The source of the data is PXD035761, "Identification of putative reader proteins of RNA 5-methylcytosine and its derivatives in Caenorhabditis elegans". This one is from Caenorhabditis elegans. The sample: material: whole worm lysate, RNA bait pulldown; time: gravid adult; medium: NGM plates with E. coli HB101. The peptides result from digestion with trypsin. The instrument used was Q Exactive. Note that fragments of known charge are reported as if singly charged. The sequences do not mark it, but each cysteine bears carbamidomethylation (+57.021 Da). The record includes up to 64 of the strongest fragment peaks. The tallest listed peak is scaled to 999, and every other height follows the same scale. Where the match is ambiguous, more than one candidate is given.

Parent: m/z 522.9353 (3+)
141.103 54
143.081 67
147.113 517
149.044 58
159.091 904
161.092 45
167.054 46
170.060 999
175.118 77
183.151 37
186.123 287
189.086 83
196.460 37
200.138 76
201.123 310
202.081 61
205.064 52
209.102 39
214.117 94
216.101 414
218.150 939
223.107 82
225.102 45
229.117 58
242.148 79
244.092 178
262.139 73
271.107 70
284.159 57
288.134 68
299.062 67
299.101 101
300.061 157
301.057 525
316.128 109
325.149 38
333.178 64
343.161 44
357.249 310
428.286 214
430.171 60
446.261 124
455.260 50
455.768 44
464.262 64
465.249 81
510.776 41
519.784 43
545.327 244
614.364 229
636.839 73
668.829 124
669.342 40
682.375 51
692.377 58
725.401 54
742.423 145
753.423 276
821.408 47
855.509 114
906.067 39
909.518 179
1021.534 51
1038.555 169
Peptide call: WENVEGVAHVIDAK
Assignment confidence: very strong
Modifications: none; Precursor mass error: +0.2 ppm; Matched intensity: 50%; Bonds covered: 10 of 13; Organism: Caenorhabditis elegans; Order taken from the database: W1-E2, G6-V7, A8-H9
Fragment assignments:
147.113 y(1)
159.091 imm(W)
186.123 NV-28 internal
200.138 y(2)-18
201.123 y(2)-17
209.102 AH internal
214.117 NV internal
218.150 y(2)
229.117 VE internal
244.092 EN internal
288.134 a(2)
316.128 b(2)
325.149 ENV-18 internal
333.178 y(3)
343.161 ENV internal
430.171 b(3)
446.261 y(4)
455.260 y(9)(2+)
510.776 y(10)-18(2+)
519.784 y(10)(2+)
545.327 y(5)
753.423 y(7)
909.518 y(9)
1021.534 y(10)-17
1038.555 y(10)